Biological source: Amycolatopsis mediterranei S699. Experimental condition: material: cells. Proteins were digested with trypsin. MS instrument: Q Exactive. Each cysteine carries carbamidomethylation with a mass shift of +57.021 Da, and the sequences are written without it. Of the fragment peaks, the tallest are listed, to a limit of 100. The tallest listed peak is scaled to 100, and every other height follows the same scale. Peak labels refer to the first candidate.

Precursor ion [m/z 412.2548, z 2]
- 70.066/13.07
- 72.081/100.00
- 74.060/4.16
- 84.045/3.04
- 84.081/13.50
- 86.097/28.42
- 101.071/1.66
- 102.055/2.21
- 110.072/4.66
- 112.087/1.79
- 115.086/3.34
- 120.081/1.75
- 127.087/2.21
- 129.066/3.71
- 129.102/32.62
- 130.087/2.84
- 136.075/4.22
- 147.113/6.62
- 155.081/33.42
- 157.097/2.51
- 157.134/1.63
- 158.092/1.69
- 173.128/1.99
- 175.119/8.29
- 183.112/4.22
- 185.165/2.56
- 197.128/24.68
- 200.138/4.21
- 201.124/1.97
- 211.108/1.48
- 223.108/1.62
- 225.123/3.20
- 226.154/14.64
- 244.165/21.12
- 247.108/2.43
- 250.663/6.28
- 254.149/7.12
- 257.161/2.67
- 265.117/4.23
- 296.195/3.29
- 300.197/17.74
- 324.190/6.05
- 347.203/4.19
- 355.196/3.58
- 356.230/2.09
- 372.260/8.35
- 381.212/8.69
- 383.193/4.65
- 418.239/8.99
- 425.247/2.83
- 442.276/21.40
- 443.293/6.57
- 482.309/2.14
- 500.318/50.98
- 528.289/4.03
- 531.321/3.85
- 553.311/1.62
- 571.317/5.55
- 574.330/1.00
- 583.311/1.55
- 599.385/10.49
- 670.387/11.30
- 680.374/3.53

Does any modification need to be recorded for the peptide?
Yes, it carries cyclisation to pyroglutamate on the N-terminus.

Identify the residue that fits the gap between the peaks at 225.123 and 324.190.
Taking the difference yields 99.067, in agreement with valine (V), residue mass 99.068.

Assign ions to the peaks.
y1 147.11; y2 244.17; y3 372.26; y4 443.29; y5 500.32; y5++ 250.66; y6 599.39; y6++ 300.20; b2 225.12; b3 324.19; b4 381.21; y1-H2O 129.10; y1-NH3 130.09; y2-H2O 226.15; a1 84.05; a2 197.13; a3 296.20; int. GA 129.07; int. VG 157.10; int. AK 200.14; int. GAK 257.16; int. VGAK 356.23; Imm-P 70.07; Imm-V 72.08; Imm-K-NH3 84.08; Imm-L/I 86.10; Imm-Q 101.07

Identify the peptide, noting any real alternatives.
1. (pyro)-QIVGAKPK - confident

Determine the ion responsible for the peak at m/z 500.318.
m/z 500.318 corresponds to y5, i.e. the last 5 residues (GAKPK), charge 1+.

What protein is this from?
Thioredoxin (RAM_47965, A0A9R0ULG7), residues 89 to 96.

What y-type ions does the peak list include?
y1, y2, y3, y4, y5 and y6.